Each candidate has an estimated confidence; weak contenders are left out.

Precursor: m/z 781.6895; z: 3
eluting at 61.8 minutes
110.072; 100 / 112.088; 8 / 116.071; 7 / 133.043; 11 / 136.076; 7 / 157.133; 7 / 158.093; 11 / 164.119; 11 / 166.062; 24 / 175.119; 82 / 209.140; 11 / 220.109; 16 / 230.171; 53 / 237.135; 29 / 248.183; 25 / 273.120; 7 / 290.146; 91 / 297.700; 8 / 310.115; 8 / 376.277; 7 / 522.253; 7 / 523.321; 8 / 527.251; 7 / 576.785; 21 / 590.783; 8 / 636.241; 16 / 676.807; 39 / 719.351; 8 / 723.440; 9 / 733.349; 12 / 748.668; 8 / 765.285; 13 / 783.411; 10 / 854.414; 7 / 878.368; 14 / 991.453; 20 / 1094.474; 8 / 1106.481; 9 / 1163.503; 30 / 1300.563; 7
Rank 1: VHK[TMT6plex]EC[Carbamidomethyl]C[Carbamidomethyl]HGDLLEC[Carbamidomethyl]ADDR (0.99)
Elemental formula: C91[13C]4H152N29[15N]O33S3
Explained intensity: 79%
Backbone bonds with an ion: 13 of 16
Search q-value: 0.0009
From protein: Albumin (ALB, P02769)
Residues: 264-280
Explained peaks:
110.072; 100 (imm. H) / 112.088; 8 (imm. R-NH3) / 116.071; 7 (unknown) / 133.043; 11 (imm. C(cam)) / 136.076; 7 (unknown) / 157.133; 7 (unknown) / 158.093; 11 (y1-NH3) / 164.119; 11 (unknown) / 166.062; 24 (unknown) / 175.119; 82 (y1) / 209.140; 11 (a2) / 220.109; 16 (unknown) / 230.171; 53 (intact tag) / 237.135; 29 (b2) / 248.183; 25 (unknown) / 273.120; 7 (y2-NH3) / 290.146; 91 (y2) / 297.700; 8 (b3++) / 310.115; 8 (y5-NH3++) / 376.277; 7 (unknown) / 522.253; 7 (b6++) / 523.321; 8 (unknown) / 527.251; 7 (unknown) / 576.785; 21 (unknown) / 590.783; 8 (b7++) / 636.241; 16 (y5) / 676.807; 39 (b9++) / 719.351; 8 (unknown) / 723.440; 9 (b4) / 733.349; 12 (b10++) / 748.668; 8 (y16+++) / 765.285; 13 (y6) / 783.411; 10 (unknown) / 854.414; 7 (b12++) / 878.368; 14 (y7) / 991.453; 20 (y8) / 1094.474; 8 (unknown) / 1106.481; 9 (y9) / 1163.503; 30 (y10) / 1300.563; 7 (y11)

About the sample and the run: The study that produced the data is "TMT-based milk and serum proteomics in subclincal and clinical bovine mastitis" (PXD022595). Sample organism: Bos taurus. Conditions of this sample: material: serum. Digestion: trypsin. Instrument of acquisition: Q Exactive.